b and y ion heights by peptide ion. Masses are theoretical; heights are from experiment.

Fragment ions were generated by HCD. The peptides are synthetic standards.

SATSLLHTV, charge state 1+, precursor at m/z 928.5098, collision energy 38
159.08: I = 65 [b2]
219.13: I = 28 [y2]
260.12: I = 63 [b3]
347.16: I = 49 [b4]
356.19: I = 100 [y3]
460.24: I = 47 [b5]
469.28: I = 9 [y4]
573.32: I = 12 [b6]
710.38: I = 21 [b7]
811.43: I = 7 [b8]

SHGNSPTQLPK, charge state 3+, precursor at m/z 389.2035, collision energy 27
147.11: I = 36 [y1]
225.10: I = 67 [b2]
242.10: I = 5 [b5(2+)]
244.17: I = 100 [y2]
282.12: I = 12 [b3]
290.63: I = 6 [b6(2+)]
341.15: I = 12 [b7(2+)]
342.21: I = 20 [y6(2+)]
357.25: I = 23 [y3]
396.16: I = 54 [b4]
483.19: I = 65 [b5]
485.31: I = 26 [y4]
580.25: I = 2 [b6]
586.36: I = 29 [y5]
681.30: I = 2 [b7]
683.41: I = 16 [y6]
809.35: I = 4 [b8]

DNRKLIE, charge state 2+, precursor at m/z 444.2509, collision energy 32
148.06: I = 100 [y1]
261.14: I = 29 [y2]
314.18: I = 27 [b5(2+)]
370.72: I = 30 [b6(2+)]
386.74: I = 15 [y6(2+)]
514.27: I = 42 [b4]
627.36: I = 46 [b5]

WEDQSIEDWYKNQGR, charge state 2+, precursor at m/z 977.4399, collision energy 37
175.12: I = 10 [y1]
232.14: I = 10 [y2]
316.13: I = 25 [b2]
360.20: I = 26 [y3]
431.16: I = 8 [b3]
474.24: I = 43 [y4]
602.34: I = 37 [y5]
646.25: I = 6 [b5]
765.40: I = 44 [y6]
951.48: I = 100 [y7]
1066.51: I = 42 [y8]
1195.55: I = 54 [y9]
1308.63: I = 23 [y10]
1395.67: I = 37 [y11]